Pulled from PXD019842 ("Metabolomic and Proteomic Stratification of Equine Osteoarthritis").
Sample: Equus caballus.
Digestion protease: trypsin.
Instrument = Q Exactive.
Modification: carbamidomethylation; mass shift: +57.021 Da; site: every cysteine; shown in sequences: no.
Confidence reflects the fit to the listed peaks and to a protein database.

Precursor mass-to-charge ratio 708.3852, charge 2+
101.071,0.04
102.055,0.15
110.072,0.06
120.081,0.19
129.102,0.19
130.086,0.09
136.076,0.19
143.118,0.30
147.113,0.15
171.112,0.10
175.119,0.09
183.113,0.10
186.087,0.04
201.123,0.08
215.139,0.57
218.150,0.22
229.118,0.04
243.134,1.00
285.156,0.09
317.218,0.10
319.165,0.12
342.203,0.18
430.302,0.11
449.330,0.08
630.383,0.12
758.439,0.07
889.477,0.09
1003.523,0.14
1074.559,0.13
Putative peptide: LEVANMQAELVAK - secure
Molecular formula: C61H106N16O20S
Precursor mass error: +4.8 ppm
Intensity explained: 83%
Bond coverage: 10 of 12
Protein's organism: Equus caballus
Observed mass: 1414.756 Da
Ion assignments:
- b2, 243.134
- a2, 215.139
- int. VA-CO, 143.118
- y2, 218.150
- y1-H2O, 129.102
- b3, 342.203
- y1, 147.113
- immonium E, 102.055
- y9, 1003.523
- y10, 1074.559
- y6, 630.383
- y4, 430.302
- int. VA, 171.112
- y3, 317.218
- y8, 889.477
- int. VAN, 285.156
- y1-NH3, 130.086
- y2-NH3, 201.123
- y7, 758.439
- immonium Q, 101.071
- int. EV, 229.118
- int. AN, 186.087